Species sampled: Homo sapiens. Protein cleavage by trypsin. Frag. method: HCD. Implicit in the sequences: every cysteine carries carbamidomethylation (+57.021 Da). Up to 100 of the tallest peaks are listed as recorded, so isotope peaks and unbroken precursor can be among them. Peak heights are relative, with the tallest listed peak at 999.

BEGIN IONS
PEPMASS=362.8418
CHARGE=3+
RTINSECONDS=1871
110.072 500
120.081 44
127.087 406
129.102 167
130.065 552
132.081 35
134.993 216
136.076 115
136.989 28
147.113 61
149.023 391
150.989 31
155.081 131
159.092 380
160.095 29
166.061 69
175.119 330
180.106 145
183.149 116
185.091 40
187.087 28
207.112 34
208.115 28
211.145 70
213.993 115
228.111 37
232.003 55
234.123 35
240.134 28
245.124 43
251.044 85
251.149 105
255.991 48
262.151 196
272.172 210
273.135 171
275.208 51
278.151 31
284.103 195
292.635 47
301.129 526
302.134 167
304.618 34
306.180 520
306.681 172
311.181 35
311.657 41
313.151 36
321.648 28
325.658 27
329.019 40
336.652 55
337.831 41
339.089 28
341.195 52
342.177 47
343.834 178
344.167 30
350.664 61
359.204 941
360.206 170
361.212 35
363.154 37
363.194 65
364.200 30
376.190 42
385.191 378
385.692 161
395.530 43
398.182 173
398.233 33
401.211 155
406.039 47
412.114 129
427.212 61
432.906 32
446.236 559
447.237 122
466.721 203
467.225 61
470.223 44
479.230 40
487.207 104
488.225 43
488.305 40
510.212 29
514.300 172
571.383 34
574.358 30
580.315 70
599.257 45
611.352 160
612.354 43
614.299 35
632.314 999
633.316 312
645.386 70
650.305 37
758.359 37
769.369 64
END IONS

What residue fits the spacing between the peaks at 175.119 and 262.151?
The gap comes to 87.032. The residue that fits is serine (S), residue mass 87.032.

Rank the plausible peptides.
GPYHWSPSR, 99%

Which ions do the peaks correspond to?
175.119: y1
262.151: y2
359.204: y3
180.106: y3 2+
446.236: y4
632.314: y5
769.369: y6
385.191: y6 2+
466.721: y7 2+
343.834: y8 3+
155.081: b2
245.124: y2-NH3
341.195: y3-H2O
342.177: y3-NH3
614.299: y5-H2O
127.087: a2
185.091: internal SP
273.135: internal YH-CO
301.129: internal YH
398.182: internal PYH
487.207: internal YHW
110.072: imm. H
136.076: imm. Y
159.092: imm. W
160.095: imm. W isotope
302.134: internal YH isotope
344.167: y8 3+ isotope
360.206: y3 isotope
361.212: y3 2nd isotope
385.692: y6 2+ isotope
447.237: y4 isotope
467.225: y7 2+ isotope
633.316: y5 isotope